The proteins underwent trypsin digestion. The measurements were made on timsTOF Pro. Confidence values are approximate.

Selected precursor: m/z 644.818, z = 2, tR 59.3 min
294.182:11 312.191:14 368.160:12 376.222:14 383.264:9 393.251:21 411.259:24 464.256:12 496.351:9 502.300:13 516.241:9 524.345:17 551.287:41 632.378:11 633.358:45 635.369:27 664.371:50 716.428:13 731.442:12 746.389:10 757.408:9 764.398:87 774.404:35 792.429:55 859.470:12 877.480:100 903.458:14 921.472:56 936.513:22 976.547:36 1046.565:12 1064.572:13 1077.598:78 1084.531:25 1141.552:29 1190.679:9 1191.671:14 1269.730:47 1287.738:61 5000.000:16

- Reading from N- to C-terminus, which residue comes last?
  Residue: lysine (K).

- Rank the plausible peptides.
  FGYEQLSSMVK
Confidence: 0.99

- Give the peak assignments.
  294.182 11 none
312.191 14 none
368.160 12 b3
376.222 14 none
383.264 9 none
393.251 21 none
411.259 24 none
464.256 12 y4
496.351 9 none
502.300 13 none
516.241 9 none
524.345 17 none
551.287 41 y5
632.378 11 none
633.358 45 none
635.369 27 none
664.371 50 y6
716.428 13 none
731.442 12 none
746.389 10 none
757.408 9 none
764.398 87 none
774.404 35 none
792.429 55 y7
859.470 12 none
877.480 100 none
903.458 14 y8-H2O
921.472 56 y8
936.513 22 none
976.547 36 none
1046.565 12 none
1064.572 13 none
1077.598 78 none
1084.531 25 y9
1141.552 29 y10
1190.679 9 none
1191.671 14 none
1269.730 47 none
1287.738 61 none
5000.000 16 none